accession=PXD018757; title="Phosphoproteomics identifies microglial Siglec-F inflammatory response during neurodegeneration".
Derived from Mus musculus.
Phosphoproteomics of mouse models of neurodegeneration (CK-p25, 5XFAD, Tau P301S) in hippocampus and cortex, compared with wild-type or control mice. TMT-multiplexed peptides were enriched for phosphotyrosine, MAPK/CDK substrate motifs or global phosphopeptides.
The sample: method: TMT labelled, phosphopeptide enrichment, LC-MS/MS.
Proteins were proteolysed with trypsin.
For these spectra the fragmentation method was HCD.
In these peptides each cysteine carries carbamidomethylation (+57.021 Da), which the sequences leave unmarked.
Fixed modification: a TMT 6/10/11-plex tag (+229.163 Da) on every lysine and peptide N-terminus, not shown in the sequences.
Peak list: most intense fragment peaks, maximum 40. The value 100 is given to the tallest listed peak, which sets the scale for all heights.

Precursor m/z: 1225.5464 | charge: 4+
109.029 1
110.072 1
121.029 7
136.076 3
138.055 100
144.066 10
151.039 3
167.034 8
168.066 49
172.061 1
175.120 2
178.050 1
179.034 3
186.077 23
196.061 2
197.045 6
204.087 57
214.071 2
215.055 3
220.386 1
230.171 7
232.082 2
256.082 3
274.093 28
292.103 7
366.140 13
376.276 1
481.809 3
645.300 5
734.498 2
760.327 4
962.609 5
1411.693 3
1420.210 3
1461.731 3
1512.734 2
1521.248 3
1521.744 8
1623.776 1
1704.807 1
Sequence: no peptide assigned
Precursor neutral mass: 4898.156 Da